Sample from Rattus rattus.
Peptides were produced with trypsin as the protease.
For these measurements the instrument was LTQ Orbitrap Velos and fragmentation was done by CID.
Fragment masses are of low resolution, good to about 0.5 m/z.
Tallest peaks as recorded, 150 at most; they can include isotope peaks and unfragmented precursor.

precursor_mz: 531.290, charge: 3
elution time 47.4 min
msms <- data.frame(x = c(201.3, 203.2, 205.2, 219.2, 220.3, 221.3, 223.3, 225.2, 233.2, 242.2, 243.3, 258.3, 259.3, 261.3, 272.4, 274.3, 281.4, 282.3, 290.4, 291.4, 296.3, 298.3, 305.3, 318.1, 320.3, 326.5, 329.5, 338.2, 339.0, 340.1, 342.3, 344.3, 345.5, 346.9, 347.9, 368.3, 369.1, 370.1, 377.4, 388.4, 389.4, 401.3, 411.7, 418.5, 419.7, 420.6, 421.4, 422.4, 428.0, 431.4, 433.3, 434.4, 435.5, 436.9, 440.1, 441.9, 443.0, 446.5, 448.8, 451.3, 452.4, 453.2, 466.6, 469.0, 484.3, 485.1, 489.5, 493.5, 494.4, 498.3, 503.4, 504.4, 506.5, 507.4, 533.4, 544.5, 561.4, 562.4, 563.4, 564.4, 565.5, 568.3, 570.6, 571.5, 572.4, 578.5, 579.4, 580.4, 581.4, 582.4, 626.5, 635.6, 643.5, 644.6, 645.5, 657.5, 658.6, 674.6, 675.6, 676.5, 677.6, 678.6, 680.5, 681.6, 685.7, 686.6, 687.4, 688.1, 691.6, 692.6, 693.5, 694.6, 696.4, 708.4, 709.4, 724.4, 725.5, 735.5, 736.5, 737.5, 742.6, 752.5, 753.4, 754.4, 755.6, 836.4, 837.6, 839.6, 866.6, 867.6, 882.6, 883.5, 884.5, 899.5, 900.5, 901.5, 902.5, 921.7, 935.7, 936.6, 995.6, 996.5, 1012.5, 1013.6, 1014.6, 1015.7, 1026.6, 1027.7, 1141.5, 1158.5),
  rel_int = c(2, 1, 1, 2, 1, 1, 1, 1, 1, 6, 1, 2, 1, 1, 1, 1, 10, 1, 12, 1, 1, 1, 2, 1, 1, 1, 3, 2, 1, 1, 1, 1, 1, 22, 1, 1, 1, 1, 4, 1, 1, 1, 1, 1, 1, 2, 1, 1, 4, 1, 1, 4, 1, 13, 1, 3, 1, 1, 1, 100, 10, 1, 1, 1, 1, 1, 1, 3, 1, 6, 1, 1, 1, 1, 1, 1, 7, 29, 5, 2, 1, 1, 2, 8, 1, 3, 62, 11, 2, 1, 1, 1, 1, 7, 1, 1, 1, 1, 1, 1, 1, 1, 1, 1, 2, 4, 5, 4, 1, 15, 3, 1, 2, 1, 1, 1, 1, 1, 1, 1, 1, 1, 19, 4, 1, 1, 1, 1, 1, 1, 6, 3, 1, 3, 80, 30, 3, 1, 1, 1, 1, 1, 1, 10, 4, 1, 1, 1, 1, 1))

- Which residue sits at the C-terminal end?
  K, lysine.

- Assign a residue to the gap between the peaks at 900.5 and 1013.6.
  The gap is 113.1, which matches leucine or isoleucine (L/I), residue mass 113.1.

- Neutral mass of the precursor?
  The neutral mass is 1590.848 Da, from (m/z − 1.00728) × 3.

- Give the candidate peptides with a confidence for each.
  {"(+304.21)-EM(+15.99)DGFLQK(+304.21)": "very high, 99%"}

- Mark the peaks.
  290.4: y2++; 346.9: y3++; 377.4: b4++; 420.6: y4++; 441.9: b5-H2O++; 561.4: y2-H2O; 562.4: y2-NH3 or b7-H2O++; 571.5: b7++; 579.4: y2; 580.4: y2 isotope; 692.6: y3; 693.5: y3 isotope; 696.4: b3; 753.4: b4; 754.4: b4 isotope; 882.6: b5-H2O; 883.5: b5-H2O isotope; 900.5: b5; 901.5: b5 isotope; 1013.6: b6; 1014.6: b6 isotope